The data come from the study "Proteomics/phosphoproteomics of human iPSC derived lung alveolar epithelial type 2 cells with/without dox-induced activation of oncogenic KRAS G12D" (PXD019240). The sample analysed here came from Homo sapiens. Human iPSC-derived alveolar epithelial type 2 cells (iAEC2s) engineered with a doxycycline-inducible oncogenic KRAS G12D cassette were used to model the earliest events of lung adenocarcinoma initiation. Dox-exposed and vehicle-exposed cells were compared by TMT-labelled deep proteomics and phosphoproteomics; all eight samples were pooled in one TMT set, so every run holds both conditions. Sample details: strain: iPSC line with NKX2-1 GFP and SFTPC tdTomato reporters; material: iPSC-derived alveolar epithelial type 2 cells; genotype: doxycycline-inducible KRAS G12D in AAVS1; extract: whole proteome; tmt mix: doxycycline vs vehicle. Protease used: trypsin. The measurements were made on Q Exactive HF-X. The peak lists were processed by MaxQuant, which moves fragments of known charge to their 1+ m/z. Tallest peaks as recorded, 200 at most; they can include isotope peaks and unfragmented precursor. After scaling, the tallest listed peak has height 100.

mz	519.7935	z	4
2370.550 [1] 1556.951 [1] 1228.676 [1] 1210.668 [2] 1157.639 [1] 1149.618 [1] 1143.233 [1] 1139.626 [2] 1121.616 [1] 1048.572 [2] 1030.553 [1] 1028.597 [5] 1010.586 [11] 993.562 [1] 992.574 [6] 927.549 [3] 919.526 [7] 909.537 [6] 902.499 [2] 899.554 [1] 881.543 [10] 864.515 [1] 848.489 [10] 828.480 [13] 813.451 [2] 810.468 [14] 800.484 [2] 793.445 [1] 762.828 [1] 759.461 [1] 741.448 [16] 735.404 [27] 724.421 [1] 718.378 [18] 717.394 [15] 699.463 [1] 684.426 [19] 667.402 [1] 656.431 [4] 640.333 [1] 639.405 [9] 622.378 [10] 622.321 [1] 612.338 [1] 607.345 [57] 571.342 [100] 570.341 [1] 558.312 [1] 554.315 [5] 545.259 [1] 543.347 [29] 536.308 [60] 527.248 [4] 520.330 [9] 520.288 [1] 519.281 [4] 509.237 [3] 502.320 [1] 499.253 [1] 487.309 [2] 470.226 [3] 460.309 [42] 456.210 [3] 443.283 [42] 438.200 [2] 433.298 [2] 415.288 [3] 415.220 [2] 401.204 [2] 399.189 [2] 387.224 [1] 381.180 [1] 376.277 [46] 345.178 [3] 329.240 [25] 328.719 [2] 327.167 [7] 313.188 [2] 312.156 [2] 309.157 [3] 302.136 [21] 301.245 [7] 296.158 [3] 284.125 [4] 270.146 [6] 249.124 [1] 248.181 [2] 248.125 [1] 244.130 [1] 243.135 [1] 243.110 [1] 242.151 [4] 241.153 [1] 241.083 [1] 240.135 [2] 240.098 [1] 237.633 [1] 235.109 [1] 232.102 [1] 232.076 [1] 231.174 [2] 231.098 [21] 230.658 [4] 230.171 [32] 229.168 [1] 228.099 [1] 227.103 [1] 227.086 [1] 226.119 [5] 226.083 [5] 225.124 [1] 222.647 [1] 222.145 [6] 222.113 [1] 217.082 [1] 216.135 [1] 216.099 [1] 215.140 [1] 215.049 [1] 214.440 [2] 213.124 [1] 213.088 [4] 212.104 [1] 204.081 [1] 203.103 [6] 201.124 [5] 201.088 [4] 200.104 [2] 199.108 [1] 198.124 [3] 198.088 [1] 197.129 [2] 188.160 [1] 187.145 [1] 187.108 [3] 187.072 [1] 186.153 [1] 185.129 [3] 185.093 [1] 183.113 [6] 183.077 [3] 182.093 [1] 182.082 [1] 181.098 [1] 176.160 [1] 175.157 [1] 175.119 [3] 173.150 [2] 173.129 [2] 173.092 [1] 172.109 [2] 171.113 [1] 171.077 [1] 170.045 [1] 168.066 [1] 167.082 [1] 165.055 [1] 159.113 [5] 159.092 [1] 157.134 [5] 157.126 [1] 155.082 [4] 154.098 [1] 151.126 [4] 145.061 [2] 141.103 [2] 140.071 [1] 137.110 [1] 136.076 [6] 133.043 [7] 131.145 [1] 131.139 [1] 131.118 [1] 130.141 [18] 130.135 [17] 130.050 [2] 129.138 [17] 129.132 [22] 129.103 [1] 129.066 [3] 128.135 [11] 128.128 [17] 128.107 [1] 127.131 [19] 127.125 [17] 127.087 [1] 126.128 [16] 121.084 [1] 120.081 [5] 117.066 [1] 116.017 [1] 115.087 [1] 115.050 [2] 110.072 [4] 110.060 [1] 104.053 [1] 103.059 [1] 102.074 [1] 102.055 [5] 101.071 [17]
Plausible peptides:
* [TMT6plex]-VNQIGSVTEAIQAC[Carbamidomethyl]K[TMT6plex] (99%)
Modified residues: a TMT 6/10/11-plex tag on the N-terminus, carbamidomethylation on C14 and a TMT 6/10/11-plex tag on K15; Chemical formula: C83[13C]8H156N22[15N]2O28S; Precursor mass error: -0.1 ppm; Bonds covered: 14 of 14; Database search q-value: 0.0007; Species: Homo sapiens; Order not shown by the fragments: none
Ions assigned: 101.071 (Q immonium), 102.055 (E immonium), 102.074 (Q immonium M+1), 103.059 (E immonium M+1), 117.066 (internal-GS-CO), 126.128 (reporter), 127.125 (reporter), 127.131 (reporter), 128.128 (reporter), 128.135 (reporter), 129.132 (reporter), 129.138 (reporter), 130.135 (reporter), 130.141 (reporter), 131.139 (reporter), 131.145 (reporter), 133.043 (C(cam) immonium), 145.061 (internal-GS), 157.134 (internal-AI-CO), 159.113 (internal-SV-CO), 171.113 (internal-IG), 172.109 (internal-QA-CO), 173.092 (internal-EA-CO), 173.129 (internal-VT-CO), 183.077 (internal-EA-H2O), 183.113 (internal-VT-H2O), 185.129 (internal-AI), 187.108 (internal-SV), 200.104 (internal-QA), 201.088 (internal-EA), 201.124 (internal-VT), 203.103 (internal-TE-CO), 204.081 (internal-AC[Carbamidomethyl]-CO), 213.088 (internal-TE-H2O), 226.119 (internal-GSV-H2O), 230.171 (tag ion), 231.098 (internal-TE), 231.174 (tag ion M+1), 232.076 (internal-AC[Carbamidomethyl]), 232.102 (internal-TE M+1), 242.151 (internal-QI), 243.110 (internal-NQ), 244.130 (internal-GSV), 284.125 (internal-TEA-H2O), 301.245 (a1+), 302.136 (internal-TEA), 313.188 (internal-AIQ), 329.240 (b1+), 345.178 (internal-GSVT), 376.277 (y1+), 401.204 (internal-VTEA), 415.220 (internal-TEAI), 415.288 (a2+), 443.283 (b2+), 536.308 (y2+), 543.347 (a3+), 554.315 (b3-NH3+), 571.342 (b3+), 607.345 (y3+), 656.431 (a4+), 667.402 (b4-NH3+), 684.426 (b4+), 717.394 (y4-H2O+), 718.378 (y4-NH3+), 724.421 (b5-NH3+), 735.404 (y4+), 741.448 (b5+), 800.484 (a6+), 810.468 (b6-H2O+), 828.480 (b6+), 848.489 (y5+), 899.554 (a7+), 902.499 (y6-NH3+), 909.537 (b7-H2O+), 919.526 (y6+), 927.549 (b7+), 1010.586 (b8-H2O+), 1028.597 (b8+), 1030.553 (y7-H2O+), 1048.572 (y7+), 1139.626 (b9-H2O+), 1149.618 (y8+), 1157.639 (b9+), 1210.668 (b10-H2O+), 1228.676 (b10+)